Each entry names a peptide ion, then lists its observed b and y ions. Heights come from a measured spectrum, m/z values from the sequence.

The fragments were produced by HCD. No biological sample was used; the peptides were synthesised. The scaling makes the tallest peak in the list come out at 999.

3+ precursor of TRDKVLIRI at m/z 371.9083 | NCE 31
[
132.102|30 "y1"
251.143|20 "b4²⁺"
257.689|20 "y4²⁺"
258.156|90 "b2"
288.203|330 "y2"
300.677|160 "b5²⁺"
373.183|190 "b3"
401.287|999 "y3"
501.278|599 "b4"
514.371|859 "y4"
600.346|60 "b5"
613.440|110 "y5"
]

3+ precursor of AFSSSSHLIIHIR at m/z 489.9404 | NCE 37
[
175.119|320 "y1"
213.135|10 "y3²⁺"
219.113|180 "b2"
269.677|10 "y4²⁺"
288.203|120 "y2"
306.145|20 "b3"
425.262|360 "y3"
451.290|270 "y7²⁺"
494.806|80 "y8²⁺"
538.346|639 "y4"
581.838|130 "y10²⁺"
625.354|340 "y11²⁺"
651.430|999 "y5"
698.888|20 "y12²⁺"
764.514|839 "y6"
901.573|230 "y7"
988.605|90 "y8"
1075.637|70 "y9"
1162.669|20 "y10"
]

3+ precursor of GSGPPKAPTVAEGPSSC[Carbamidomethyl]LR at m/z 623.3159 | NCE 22
[
175.119|30 "y1"
288.203|20 "y2"
299.135|10 "b4"
360.179|699 "y6²⁺"
388.690|430 "y7²⁺"
396.188|20 "b5"
397.214|30 "b9²⁺"
446.748|270 "b10²⁺"
448.234|70 "y3"
453.211|110 "y8²⁺"
482.267|480 "b11²⁺"
488.729|150 "y9²⁺"
524.283|30 "b6"
535.266|130 "y4"
546.788|300 "b12²⁺"
575.299|400 "b13²⁺"
595.320|60 "b7"
622.298|110 "y5"
667.341|20 "b15²⁺"
719.350|999 "y6"
776.372|869 "y7"
785.406|10 "y15²⁺"
793.420|180 "b9"
847.414|10 "b18²⁺"
862.443|10 "y17²⁺"
892.489|370 "b10"
905.415|330 "y8"
963.526|200 "b11"
976.452|130 "y9"
1075.520|10 "y10"
1092.568|180 "b12"
1149.590|210 "b13"
]

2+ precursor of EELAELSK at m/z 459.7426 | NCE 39
[
147.113|350 "y1"
234.145|999 "y2"
259.092|130 "b2"
347.229|470 "y3"
372.177|20 "b3"
476.271|270 "y4"
547.309|629 "y5"
660.393|190 "y6"
]

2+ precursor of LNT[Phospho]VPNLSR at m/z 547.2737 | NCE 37
[
175.119|40 "y1"
228.134|90 "b2"
262.151|30 "y2"
293.669|90 "y5²⁺"
375.235|20 "y3"
409.148|50 "b3"
489.278|40 "y4"
586.331|999 "y5"
685.399|100 "y6"
]

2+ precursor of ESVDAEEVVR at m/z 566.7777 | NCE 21
[
175.119|290 "y1"
217.082|150 "b2"
274.187|310 "y2"
316.150|60 "b3"
373.256|260 "y3"
409.206|80 "y7²⁺"
431.177|70 "b4"
458.740|250 "y8²⁺"
502.214|30 "b5"
502.298|539 "y4"
631.341|859 "y5"
702.378|589 "y6"
817.405|999 "y7"
916.473|300 "y8"
958.436|20 "b9"
1003.505|30 "y9"
]

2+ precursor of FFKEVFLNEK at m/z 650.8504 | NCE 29
[
147.113|120 "y1"
295.144|150 "b2"
390.198|210 "y3"
423.239|60 "b3"
503.282|160 "y4"
503.782|809 "y8²⁺"
552.282|220 "b4"
577.316|330 "y9²⁺"
650.351|609 "y5"
651.350|999 "b5"
749.419|440 "y6"
798.419|50 "b6"
878.462|809 "y7"
911.503|60 "b7"
1006.557|629 "y8"
1025.546|30 "b8"
1153.625|50 "y9"
1154.588|50 "b9"
]

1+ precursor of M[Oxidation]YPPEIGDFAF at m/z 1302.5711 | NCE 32
[
311.106|50 "b2"
408.159|100 "b3"
634.254|40 "b5"
669.324|30 "y6"
747.338|70 "b6"
895.420|100 "y8"
992.472|999 "y9"
]

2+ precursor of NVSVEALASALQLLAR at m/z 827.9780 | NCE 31
[
175.119|306 "y1"
214.119|999 "b2"
246.156|226 "y2"
301.151|451 "b3"
359.240|161 "y3"
400.219|64 "b4"
472.324|145 "y4"
529.262|81 "b5"
600.383|161 "y5"
713.467|193 "y6"
784.504|242 "y7"
871.536|709 "y8"
942.573|870 "y9"
1055.657|419 "y10"
1126.694|435 "y11"
1255.737|516 "y12"
1354.805|64 "y13"
1441.837|97 "y14"
]

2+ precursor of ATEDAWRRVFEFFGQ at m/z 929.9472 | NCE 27
[
147.076|80 "y1"
173.092|10 "b2"
204.098|110 "y2"
351.166|100 "y3"
493.744|10 "b8²⁺"
498.235|80 "y4"
543.278|20 "b9²⁺"
593.312|10 "y9²⁺"
616.812|30 "b10²⁺"
681.333|300 "b11²⁺"
686.352|30 "y10²⁺"
721.870|999 "y11²⁺"
754.868|70 "b12²⁺"
774.346|20 "y6"
779.383|290 "y12²⁺"
828.402|110 "b13²⁺"
830.379|40 "b7"
843.905|20 "y13²⁺"
856.913|210 "b14²⁺"
986.480|30 "b8"
1029.515|50 "y8"
]

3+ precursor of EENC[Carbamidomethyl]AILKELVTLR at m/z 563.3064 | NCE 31
[
175.119|120 "y1"
244.663|60 "y4²⁺"
259.092|90 "b2"
288.203|100 "y2"
301.205|10 "y5²⁺"
373.135|10 "b3"
389.251|659 "y3"
429.774|539 "y7²⁺"
486.316|380 "y8²⁺"
488.319|999 "y4"
542.858|270 "y9²⁺"
578.377|519 "y10²⁺"
601.403|440 "y5"
604.203|30 "b5"
658.392|450 "y11²⁺"
715.413|829 "y12²⁺"
717.287|10 "b6"
730.446|649 "y6"
779.935|130 "y13²⁺"
858.541|220 "y7"
971.625|180 "y8"
1084.709|30 "y9"
1155.746|30 "y10"
]

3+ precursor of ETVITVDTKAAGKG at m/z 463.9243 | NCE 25
[
231.098|40 "b2"
316.690|80 "y7²⁺"
330.166|10 "b3"
374.203|70 "y8²⁺"
403.230|30 "y5"
423.738|170 "y9²⁺"
474.261|999 "y10²⁺"
530.803|430 "y11²⁺"
580.338|150 "y12²⁺"
630.862|90 "y13²⁺"
632.373|30 "y7"
747.400|90 "y8"
846.468|30 "y9"
947.516|30 "y10"
]

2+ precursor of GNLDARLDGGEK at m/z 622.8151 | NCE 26
[
147.113|440 "y1"
172.072|320 "b2"
276.155|50 "y2"
285.156|110 "b3"
333.177|50 "y3"
390.198|959 "y4"
400.183|130 "b4"
423.227|440 "y8²⁺"
480.741|30 "y9²⁺"
505.225|90 "y5"
537.283|250 "y10²⁺"
594.304|40 "y11²⁺"
618.309|50 "y6"
627.321|120 "b6"
740.405|40 "b7"
774.410|50 "y7"
845.448|380 "y8"
855.432|999 "b8"
912.453|100 "b9"
960.474|280 "y9"
969.475|170 "b10"
1073.559|90 "y10"
1098.517|739 "b11"
]

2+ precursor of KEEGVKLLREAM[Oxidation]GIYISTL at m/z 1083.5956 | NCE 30
[
233.150|103 "y2"
320.182|103 "y3"
387.187|103 "b3"
543.277|138 "b5"
596.329|103 "y5"
671.372|103 "b6"
729.393|103 "b13²⁺"
766.435|69 "y7"
784.456|69 "b7"
785.935|517 "b14²⁺"
867.466|999 "b15²⁺"
897.540|69 "b8"
924.008|792 "b16²⁺"
967.524|379 "b17²⁺"
1018.048|207 "b18²⁺"
1019.548|34 "y18²⁺"
]